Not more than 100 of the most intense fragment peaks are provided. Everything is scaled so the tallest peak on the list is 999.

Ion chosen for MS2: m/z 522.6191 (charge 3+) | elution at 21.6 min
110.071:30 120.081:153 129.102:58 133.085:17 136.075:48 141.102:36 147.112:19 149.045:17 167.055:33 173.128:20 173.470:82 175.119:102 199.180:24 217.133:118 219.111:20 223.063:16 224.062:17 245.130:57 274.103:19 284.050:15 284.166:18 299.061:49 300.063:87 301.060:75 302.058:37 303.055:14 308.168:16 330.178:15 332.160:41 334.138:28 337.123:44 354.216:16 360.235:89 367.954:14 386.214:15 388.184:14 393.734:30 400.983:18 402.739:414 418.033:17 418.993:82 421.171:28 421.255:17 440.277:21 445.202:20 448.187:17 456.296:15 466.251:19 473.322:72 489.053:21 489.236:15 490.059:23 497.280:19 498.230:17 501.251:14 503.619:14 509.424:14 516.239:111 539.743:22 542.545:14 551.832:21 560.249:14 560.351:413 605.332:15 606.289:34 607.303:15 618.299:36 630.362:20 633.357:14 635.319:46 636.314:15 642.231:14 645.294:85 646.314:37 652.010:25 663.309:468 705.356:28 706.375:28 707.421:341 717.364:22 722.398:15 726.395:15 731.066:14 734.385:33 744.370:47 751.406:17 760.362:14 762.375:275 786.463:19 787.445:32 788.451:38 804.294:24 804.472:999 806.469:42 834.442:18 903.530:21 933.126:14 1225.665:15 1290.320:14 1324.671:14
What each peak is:
y1 +R 175.12
y3 +GK 360.24
y4 +I 473.32
y5 +S 560.35
y6 +F 707.42
y6^2 354.22
y7 +P 804.47
y7^2 402.74
y8 +V 903.53
b2 +K[+114.0429]S 330.18
b3 +D 445.20
b4 +A 516.24
b5 +F 663.31
b5^2 332.16
b6 +V 762.38
y4-NH3 456.30
y7-H2O 786.46
y7-NH3 787.45
y7-H2O^2 393.73
b4-H2O 498.23
b5-H2O 645.29
b6-H2O 744.37
a5 635.32
a6 734.39
internal PF-CO 217.13
internal AF 219.11
internal PF 245.13
internal SDA 274.10
internal DAF 334.14
internal SDAF 421.17
internal PFSIGK 630.36
imm F 120.08
Assignment: K[+114.0429]SDAFVPFSIGKR (0.99)
Modifications: a diglycine remnant of ubiquitin on K1; Molecular formula: C71H112N20O20; Calculated monoisotopic mass: 1564.8362 Da; Mass error: -0.4 ppm; Intensity explained: 71%; Cleavages seen: 10 of 12; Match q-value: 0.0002; Protein: Cytochrome P450 2A4 (Cyp2a4, P15392); Protein positions: 425-437; Organism: Mus musculus; Neutral mass: 1564.835 Da; Order not fixed by the main ion series: K1-S2, G11-K12

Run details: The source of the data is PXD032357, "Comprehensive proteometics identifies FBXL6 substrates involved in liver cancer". The sample was sourced from Mus musculus. Enzyme used for proteolysis: trypsin. Note that the data were acquired on Orbitrap Fusion with HCD fragmentation.